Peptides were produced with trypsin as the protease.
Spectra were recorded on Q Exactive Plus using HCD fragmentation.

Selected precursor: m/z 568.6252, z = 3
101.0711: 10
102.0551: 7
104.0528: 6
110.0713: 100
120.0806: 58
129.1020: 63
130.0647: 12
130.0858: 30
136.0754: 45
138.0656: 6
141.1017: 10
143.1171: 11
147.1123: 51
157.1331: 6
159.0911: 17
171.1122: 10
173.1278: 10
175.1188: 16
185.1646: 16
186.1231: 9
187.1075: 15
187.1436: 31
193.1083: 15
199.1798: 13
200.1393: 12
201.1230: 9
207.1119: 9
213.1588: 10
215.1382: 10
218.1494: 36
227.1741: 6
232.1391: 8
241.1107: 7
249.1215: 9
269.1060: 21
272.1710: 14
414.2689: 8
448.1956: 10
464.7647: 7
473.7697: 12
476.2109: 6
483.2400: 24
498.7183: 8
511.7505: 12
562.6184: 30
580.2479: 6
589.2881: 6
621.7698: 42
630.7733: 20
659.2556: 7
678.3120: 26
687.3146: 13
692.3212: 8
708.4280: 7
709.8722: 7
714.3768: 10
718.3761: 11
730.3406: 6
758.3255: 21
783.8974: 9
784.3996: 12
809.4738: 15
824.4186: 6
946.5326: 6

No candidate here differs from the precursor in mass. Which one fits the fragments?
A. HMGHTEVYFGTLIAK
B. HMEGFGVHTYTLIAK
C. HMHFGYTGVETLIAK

Answer: B (HMEGFGVHTYTLIAK).

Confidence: 99%
Fragment annotation:
- Imm-E, 102.06
- Imm-M, 104.05
- Imm-H, 110.07
- Imm-F, 120.08
- y1-H2O, 129.10
- y1-NH3, 130.09
- Imm-Y, 136.08
- y1, 147.11
- TL-CO internal, 187.14
- LI-CO internal, 199.18
- y2-H2O, 200.14
- y2-NH3, 201.12
- TL internal, 215.14
- y2, 218.15
- LI internal, 227.17
- a2, 241.11
- b2, 269.11
- b8 2+, 448.20
- y8-H2O 2+, 464.76
- y8 2+, 473.77
- b9 2+, 498.72
- parent-H2O 3+, 562.62
- b10 2+, 580.25
- b11-H2O 2+, 621.77
- b11 2+, 630.77
- b6, 659.26
- b12-H2O 2+, 678.31
- b12 2+, 687.31
- y6, 708.43
- y13-NH3 2+, 709.87
- y13 2+, 718.38
- b7, 758.33
- y14 2+, 783.90
- y14 2+ iso1, 784.40
- y7, 809.47
- y8, 946.53